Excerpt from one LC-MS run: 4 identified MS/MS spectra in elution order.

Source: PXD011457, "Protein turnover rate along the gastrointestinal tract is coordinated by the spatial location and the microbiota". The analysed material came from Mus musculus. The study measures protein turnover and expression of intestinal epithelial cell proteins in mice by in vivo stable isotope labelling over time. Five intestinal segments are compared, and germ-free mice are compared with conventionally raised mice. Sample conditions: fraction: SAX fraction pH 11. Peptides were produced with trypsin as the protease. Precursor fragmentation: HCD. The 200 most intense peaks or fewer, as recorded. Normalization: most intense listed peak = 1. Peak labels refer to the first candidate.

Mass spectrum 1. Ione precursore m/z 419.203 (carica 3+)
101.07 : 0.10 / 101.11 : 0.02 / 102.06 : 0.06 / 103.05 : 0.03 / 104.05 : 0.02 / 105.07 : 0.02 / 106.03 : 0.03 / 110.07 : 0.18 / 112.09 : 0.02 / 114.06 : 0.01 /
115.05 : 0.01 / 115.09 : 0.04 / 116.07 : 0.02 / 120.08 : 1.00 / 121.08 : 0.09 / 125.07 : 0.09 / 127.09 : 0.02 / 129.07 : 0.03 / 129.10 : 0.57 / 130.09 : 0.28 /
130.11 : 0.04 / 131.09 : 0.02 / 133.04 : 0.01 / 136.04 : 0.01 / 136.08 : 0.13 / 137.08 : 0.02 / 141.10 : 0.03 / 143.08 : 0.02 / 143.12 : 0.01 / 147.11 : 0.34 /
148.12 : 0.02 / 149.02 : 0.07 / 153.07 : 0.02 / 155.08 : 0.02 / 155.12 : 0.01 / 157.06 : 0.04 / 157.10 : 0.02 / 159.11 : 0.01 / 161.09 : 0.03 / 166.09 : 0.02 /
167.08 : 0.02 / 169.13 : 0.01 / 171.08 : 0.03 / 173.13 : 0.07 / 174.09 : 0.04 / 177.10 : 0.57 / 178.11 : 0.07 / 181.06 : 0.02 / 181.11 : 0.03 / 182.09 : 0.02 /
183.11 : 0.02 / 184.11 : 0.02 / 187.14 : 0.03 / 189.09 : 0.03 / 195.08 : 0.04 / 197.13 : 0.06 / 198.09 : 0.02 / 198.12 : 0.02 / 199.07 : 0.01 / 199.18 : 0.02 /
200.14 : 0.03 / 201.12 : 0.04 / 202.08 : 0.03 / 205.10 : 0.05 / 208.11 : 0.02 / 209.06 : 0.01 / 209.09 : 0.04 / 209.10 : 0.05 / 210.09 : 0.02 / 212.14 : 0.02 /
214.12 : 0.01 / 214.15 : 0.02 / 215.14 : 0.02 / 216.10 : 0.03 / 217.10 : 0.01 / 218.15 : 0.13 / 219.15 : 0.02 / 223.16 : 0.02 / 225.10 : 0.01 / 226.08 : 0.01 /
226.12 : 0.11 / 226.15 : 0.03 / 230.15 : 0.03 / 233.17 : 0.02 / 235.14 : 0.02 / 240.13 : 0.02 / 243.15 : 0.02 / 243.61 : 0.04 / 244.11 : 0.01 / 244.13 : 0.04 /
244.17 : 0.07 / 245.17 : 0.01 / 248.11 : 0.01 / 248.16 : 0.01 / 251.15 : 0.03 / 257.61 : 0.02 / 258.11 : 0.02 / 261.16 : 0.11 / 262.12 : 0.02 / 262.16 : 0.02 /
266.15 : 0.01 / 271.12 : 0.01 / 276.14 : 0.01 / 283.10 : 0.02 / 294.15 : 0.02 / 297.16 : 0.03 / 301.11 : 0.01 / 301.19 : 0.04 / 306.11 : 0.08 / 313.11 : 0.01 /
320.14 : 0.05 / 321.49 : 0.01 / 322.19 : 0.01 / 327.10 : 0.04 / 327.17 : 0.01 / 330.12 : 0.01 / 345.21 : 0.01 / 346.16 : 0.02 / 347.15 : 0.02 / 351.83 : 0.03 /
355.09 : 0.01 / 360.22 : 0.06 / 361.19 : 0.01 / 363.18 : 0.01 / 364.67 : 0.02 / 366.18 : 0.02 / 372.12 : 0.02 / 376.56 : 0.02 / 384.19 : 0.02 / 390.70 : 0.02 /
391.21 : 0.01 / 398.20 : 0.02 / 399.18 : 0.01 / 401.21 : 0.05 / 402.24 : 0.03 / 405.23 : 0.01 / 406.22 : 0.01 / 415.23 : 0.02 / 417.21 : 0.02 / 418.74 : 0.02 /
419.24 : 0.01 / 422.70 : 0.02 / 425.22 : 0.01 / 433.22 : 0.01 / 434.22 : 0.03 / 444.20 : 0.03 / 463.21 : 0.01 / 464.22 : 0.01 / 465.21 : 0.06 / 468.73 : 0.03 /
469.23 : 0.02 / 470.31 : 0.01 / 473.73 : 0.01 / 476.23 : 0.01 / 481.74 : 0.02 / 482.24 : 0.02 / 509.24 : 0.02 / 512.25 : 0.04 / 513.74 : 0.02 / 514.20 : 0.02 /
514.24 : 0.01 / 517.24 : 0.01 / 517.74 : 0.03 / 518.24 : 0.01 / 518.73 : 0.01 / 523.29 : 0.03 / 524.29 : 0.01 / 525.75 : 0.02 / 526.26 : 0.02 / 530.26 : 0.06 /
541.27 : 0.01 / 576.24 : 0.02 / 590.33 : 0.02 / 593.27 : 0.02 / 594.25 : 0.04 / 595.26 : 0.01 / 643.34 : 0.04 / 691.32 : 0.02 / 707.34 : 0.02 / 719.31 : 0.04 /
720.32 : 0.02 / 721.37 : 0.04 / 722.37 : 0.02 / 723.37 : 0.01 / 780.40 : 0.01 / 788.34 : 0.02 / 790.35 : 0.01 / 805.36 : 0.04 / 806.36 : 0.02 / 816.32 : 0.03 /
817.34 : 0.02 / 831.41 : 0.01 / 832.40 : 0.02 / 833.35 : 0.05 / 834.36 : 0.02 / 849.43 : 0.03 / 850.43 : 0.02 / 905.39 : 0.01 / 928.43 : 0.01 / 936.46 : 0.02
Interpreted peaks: 147.11 -> y1, 218.15 -> y2, 590.33 -> y5, 721.37 -> y6, 361.19 -> y6++, 849.43 -> y7, 425.22 -> y7++, 936.46 -> y8, 468.73 -> y8++, 525.75 -> y9++, 205.10 -> b2, 129.10 -> y1-H2O, 130.09 -> y1-NH3, 200.14 -> y2-H2O, 201.12 -> y2-NH3, 209.10 -> y4-NH3++, 831.41 -> y7-H2O, 832.40 -> y7-NH3, 517.24 -> y9-NH3++, 177.10 -> a2, 174.09 -> internal NS-CO, 198.09 -> internal SQ-H2O, 202.08 -> internal NS, 216.10 -> internal SQ, 262.12 -> internal FN, 101.07 -> imm. Q, 101.11 -> imm. K, 102.06 -> imm. E, 104.05 -> imm. M, 112.09 -> imm. R-NH3, 120.08 -> imm. F, 121.08 -> imm. F 13C, 130.11 -> y1-H2O 13C, 131.09 -> y1-NH3 13C, 148.12 -> y1 13C, 178.11 -> a2 13C, 219.15 -> y2 13C, 469.23 -> y8++ 13C, 517.74 -> y9-NH3++ 13C, 518.24 -> y9-NH3++ 13C2, 722.37 -> y6 13C, 723.37 -> y6 13C2, 850.43 -> y7 13C
Best match: GFNSQMRSEAK as its M+1 isotope
Reliability: 0.99

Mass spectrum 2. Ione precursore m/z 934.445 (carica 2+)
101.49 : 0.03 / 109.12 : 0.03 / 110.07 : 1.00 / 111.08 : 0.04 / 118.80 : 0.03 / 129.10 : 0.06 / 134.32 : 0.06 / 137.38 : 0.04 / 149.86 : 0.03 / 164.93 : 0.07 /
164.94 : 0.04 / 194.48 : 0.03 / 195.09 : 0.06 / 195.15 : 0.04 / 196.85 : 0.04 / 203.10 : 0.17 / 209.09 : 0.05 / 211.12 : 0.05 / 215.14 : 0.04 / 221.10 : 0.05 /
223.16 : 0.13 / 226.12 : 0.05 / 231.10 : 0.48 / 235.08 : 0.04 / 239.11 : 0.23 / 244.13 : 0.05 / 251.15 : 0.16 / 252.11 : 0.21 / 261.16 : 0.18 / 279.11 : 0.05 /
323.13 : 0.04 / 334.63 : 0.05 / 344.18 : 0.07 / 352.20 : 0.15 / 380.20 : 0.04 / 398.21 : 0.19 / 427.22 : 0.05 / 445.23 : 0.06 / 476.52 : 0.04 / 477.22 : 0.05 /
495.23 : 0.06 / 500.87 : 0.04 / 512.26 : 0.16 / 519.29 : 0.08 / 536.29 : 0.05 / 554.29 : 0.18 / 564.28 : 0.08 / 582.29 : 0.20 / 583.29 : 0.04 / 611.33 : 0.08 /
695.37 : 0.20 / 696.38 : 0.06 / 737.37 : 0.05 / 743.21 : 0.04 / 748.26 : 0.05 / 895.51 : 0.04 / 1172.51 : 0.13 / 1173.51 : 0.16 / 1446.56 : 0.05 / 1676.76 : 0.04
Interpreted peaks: 261.16 -> y2, 398.21 -> y3, 512.26 -> y4, 611.33 -> y5, 1172.51 -> y10, 231.10 -> b2, 344.18 -> b3, 445.23 -> b4, 582.29 -> b5, 695.37 -> b6, 427.22 -> b8++, 129.10 -> y1-H2O, 244.13 -> y2-NH3, 380.20 -> y3-H2O, 495.23 -> y4-NH3, 564.28 -> b5-H2O, 203.10 -> a2, 554.29 -> a5, 211.12 -> internal TH-CO, 215.14 -> internal IT, 221.10 -> internal TH-H2O, 223.16 -> internal HL-CO, 239.11 -> internal TH, 251.15 -> internal HL, 252.11 -> internal NH, 352.20 -> internal ITH, 110.07 -> imm. H, 111.08 -> imm. H 13C, 583.29 -> b5 13C, 696.38 -> b6 13C, 1173.51 -> y10 13C
Best match: TEITHLGTC[+57.0215]QDVNHNK as its M+1 isotope
Reliability: 0.99

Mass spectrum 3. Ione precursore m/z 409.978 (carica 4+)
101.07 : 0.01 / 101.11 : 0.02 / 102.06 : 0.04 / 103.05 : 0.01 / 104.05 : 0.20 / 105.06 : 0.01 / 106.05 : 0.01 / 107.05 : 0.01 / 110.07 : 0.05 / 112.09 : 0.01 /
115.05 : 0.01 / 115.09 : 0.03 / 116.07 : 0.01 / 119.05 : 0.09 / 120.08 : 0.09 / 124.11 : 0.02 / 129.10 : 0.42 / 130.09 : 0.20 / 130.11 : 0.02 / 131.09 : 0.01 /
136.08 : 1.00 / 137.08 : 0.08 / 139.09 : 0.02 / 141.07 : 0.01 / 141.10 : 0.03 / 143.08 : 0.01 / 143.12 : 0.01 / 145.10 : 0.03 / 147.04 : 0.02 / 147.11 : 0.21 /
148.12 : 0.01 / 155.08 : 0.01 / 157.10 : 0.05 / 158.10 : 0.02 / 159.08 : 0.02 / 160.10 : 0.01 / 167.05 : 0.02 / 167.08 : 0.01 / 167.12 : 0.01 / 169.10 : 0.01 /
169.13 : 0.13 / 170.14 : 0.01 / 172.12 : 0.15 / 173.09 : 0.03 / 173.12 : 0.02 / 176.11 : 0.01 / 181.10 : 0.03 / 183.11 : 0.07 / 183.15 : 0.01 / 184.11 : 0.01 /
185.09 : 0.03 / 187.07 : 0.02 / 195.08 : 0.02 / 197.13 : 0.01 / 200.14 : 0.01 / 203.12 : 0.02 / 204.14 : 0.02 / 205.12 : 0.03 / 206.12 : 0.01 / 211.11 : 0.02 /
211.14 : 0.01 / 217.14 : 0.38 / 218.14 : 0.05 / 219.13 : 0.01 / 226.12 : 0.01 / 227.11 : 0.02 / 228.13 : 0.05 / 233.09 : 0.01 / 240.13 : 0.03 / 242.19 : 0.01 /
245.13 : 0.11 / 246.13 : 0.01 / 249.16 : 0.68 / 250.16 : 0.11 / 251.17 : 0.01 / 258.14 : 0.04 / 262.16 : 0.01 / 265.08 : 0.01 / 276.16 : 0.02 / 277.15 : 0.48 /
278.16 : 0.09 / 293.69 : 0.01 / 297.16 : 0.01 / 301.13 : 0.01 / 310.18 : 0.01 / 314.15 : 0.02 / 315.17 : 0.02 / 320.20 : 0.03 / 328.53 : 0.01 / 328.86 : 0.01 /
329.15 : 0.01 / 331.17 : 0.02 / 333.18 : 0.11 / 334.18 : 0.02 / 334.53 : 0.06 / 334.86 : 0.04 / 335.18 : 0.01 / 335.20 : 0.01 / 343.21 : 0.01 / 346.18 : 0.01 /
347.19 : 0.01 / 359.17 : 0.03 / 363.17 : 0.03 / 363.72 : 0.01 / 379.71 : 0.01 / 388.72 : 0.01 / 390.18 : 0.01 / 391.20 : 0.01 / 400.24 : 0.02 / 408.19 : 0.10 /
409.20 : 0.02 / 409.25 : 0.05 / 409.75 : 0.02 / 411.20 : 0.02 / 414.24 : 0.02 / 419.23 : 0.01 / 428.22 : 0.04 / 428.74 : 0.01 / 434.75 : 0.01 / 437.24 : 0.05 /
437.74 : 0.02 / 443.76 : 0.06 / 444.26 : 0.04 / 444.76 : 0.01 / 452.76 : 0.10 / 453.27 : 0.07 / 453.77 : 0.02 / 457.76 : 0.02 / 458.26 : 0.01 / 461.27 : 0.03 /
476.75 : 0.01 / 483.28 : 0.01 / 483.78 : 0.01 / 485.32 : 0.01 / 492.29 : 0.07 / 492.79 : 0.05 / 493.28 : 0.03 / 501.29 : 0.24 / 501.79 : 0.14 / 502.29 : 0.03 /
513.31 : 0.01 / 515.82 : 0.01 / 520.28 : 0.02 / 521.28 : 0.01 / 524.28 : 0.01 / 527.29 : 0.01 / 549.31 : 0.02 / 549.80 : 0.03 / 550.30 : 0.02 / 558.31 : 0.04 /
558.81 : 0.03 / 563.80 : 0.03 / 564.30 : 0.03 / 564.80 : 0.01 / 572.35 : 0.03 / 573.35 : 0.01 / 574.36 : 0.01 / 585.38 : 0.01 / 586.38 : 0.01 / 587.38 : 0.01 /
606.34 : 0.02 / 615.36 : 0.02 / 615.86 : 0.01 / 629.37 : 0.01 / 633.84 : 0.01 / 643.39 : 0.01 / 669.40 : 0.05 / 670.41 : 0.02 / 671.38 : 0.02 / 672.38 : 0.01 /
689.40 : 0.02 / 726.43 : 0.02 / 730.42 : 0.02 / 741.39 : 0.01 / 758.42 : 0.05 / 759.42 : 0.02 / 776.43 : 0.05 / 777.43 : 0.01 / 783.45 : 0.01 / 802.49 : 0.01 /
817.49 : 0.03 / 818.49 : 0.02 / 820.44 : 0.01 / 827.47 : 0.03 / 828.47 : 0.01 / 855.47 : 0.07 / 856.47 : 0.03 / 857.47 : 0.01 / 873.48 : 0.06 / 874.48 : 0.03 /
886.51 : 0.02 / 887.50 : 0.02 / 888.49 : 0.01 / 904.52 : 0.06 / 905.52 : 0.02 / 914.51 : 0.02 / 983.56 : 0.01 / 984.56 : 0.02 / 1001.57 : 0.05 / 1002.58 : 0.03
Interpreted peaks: 147.11 -> y1, 276.16 -> y2, 333.18 -> y3, 461.27 -> y4, 817.49 -> y7, 904.52 -> y8, 452.76 -> y8++, 1001.57 -> y9, 501.29 -> y9++, 334.53 -> y9+++, 558.31 -> y10++, 277.15 -> b2, 408.19 -> b3, 129.10 -> y1-H2O, 130.09 -> y1-NH3, 258.14 -> y2-H2O, 315.17 -> y3-H2O, 400.24 -> y7-H2O++, 886.51 -> y8-H2O, 443.76 -> y8-H2O++, 983.56 -> y9-H2O, 492.29 -> y9-H2O++, 549.31 -> y10-H2O++, 549.80 -> y10-NH3++, 606.34 -> y11-NH3++, 390.18 -> b3-H2O, 249.16 -> a2, 157.10 -> internal PS-CO, 159.08 -> internal GE-CO, 167.08 -> internal PS-H2O, 185.09 -> internal PS, 187.07 -> internal GE, 200.14 -> internal LN-CO, 217.14 -> internal IM-CO, 228.13 -> internal LN, 242.19 -> internal IK, 245.13 -> internal IM, 331.17 -> internal SSR, 359.17 -> internal MLN, 428.22 -> internal PSSR, 444.26 -> internal SSRI, 485.32 -> internal SRIK, 669.40 -> internal PSSRIK, 101.11 -> imm. K, 102.06 -> imm. E, 104.05 -> imm. M, 112.09 -> imm. R-NH3, 136.08 -> imm. Y, 105.06 -> imm. M 13C, 130.11 -> y1-H2O 13C, 131.09 -> y1-NH3 13C, 137.08 -> imm. Y 13C, 148.12 -> y1 13C, 218.14 -> internal IM-CO 13C, 246.13 -> internal IM 13C, 250.16 -> a2 13C, 251.17 -> a2 13C2, 278.16 -> b2 13C, 334.18 -> y3 13C, 334.86 -> y9+++ 13C, 409.20 -> b3 13C, 453.27 -> y8++ 13C, 453.77 -> y8++ 13C2, 492.79 -> y9-H2O++ 13C, 493.28 -> y9-H2O++ 13C2, 501.79 -> y9++ 13C, 502.29 -> y9++ 13C2, 550.30 -> y10-NH3++ 13C, 558.81 -> y10++ 13C, 670.41 -> internal PSSRIK 13C, 818.49 -> y7 13C, 905.52 -> y8 13C, 984.56 -> y9-H2O 13C, 1002.58 -> y9 13C
Best match: YIMLNPSSRIKGEK as its M+1 isotope
Reliability: 0.99

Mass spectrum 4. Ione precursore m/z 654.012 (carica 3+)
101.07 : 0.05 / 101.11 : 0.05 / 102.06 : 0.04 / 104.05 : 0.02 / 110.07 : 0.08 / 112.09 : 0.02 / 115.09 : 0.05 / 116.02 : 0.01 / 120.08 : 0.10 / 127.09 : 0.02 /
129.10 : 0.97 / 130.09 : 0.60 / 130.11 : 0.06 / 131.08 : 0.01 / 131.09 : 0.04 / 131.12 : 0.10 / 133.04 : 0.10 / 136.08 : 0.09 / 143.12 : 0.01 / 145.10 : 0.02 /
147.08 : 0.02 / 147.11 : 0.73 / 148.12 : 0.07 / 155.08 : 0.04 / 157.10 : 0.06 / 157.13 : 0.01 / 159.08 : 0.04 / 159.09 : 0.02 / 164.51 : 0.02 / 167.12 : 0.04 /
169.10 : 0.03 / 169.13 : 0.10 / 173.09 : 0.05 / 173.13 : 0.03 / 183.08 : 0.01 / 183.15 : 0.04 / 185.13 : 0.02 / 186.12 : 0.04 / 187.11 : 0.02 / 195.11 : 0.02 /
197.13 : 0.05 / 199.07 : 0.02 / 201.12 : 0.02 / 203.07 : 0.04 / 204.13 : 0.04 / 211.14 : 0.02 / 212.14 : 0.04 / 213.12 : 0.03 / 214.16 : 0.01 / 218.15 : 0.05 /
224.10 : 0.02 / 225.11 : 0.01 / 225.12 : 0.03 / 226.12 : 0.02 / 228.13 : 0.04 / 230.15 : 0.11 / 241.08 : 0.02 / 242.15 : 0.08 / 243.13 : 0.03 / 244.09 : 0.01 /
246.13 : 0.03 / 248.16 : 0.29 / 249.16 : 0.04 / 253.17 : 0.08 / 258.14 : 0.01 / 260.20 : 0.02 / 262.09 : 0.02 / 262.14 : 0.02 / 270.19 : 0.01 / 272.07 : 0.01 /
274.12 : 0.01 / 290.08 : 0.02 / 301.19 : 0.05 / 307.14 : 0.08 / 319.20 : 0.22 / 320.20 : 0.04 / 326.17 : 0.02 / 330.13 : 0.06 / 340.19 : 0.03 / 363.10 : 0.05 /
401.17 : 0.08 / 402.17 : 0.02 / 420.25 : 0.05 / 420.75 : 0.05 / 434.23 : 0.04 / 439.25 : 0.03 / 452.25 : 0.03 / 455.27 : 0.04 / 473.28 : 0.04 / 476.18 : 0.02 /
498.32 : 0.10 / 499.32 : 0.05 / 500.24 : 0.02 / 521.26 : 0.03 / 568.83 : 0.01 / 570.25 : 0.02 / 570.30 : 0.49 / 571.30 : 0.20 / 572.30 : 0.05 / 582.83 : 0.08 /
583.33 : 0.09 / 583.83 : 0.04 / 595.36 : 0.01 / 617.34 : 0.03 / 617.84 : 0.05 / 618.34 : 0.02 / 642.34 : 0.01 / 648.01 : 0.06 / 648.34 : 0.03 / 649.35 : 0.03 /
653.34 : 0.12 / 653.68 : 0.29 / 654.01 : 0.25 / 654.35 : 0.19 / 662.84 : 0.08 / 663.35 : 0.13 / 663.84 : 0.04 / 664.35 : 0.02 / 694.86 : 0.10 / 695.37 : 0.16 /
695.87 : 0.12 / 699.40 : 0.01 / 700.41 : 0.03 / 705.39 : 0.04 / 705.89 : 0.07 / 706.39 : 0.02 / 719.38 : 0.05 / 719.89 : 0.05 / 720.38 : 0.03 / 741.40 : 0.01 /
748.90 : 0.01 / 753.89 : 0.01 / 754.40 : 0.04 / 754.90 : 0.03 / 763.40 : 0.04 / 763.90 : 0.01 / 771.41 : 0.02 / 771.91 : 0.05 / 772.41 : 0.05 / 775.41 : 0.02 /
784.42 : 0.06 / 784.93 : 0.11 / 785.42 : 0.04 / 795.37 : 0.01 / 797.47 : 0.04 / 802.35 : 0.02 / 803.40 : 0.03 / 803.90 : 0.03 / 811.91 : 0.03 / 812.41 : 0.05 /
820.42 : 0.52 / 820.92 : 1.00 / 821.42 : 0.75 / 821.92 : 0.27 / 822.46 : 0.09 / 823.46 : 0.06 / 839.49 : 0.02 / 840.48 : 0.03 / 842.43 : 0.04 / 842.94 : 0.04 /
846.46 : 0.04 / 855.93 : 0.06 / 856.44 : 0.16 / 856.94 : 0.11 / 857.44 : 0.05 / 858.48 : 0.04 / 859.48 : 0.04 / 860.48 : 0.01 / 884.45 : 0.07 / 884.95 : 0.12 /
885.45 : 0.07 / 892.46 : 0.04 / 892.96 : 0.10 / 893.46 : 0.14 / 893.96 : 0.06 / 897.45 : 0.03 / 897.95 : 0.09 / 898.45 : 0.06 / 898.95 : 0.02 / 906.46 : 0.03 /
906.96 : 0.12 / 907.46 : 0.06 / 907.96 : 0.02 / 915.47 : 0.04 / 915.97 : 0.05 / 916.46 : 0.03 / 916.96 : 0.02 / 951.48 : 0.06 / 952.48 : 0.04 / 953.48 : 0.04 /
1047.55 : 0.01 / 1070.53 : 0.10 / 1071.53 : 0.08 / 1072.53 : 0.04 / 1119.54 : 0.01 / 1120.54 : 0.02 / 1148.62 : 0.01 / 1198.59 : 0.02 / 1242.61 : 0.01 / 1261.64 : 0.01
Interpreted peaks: 147.11 -> y1, 248.16 -> y2, 319.20 -> y3, 434.23 -> y4, 521.26 -> y5, 1119.54 -> y10, 694.86 -> y12++, 242.15 -> b2, 455.27 -> b4, 570.30 -> b5, 839.49 -> b7, 420.25 -> b7++, 582.83 -> b10++, 662.84 -> b11++, 719.38 -> b12++, 820.42 -> b14++, 855.93 -> b15++, 906.46 -> b16++, 129.10 -> y1-H2O, 130.09 -> y1-NH3, 230.15 -> y2-H2O, 301.19 -> y3-H2O, 225.12 -> b2-NH3, 822.46 -> b7-NH3, 753.89 -> b13-H2O++, 811.91 -> b14-NH3++, 897.45 -> b16-H2O++, 214.16 -> a2, 653.34 -> precursor+++, 326.17 -> internal PVE, 476.18 -> internal C[+57.0215]LSD, 101.07 -> imm. Q, 101.11 -> imm. K, 102.06 -> imm. E, 112.09 -> imm. R-NH3, 133.04 -> imm. C(cam), 130.11 -> y1-H2O 13C, 131.09 -> y1-NH3 13C, 148.12 -> y1 13C, 249.16 -> y2 13C, 320.20 -> y3 13C, 571.30 -> b5 13C, 572.30 -> b5 13C2, 583.33 -> b10++ 13C, 583.83 -> b10++ 13C2, 653.68 -> precursor+++ 13C, 654.01 -> precursor+++ 13C2, 654.35 -> precursor+++ 13C3, 663.35 -> b11++ 13C, 663.84 -> b11++ 13C2, 664.35 -> b11++ 13C3, 695.37 -> y12++ 13C, 695.87 -> y12++ 13C2, 719.89 -> b12++ 13C, 720.38 -> b12++ 13C2, 754.40 -> b13-H2O++ 13C, 754.90 -> b13-H2O++ 13C2, 812.41 -> b14-NH3++ 13C, 820.92 -> b14++ 13C, 821.42 -> b14++ 13C2, 821.92 -> b14++ 13C3, 823.46 -> b7-NH3 13C, 856.44 -> b15++ 13C, 856.94 -> b15++ 13C2, 857.44 -> b15++ 13C3, 897.95 -> b16-H2O++ 13C, 898.45 -> b16-H2O++ 13C2, 898.95 -> b16-H2O++ 13C3, 906.96 -> b16++ 13C, 907.46 -> b16++ 13C2, 907.96 -> b16++ 13C3, 1120.54 -> y10 13C
Best match: LQGRDLRPVEC[+57.0215]LSDATK as its M+2 isotope
Reliability: 0.99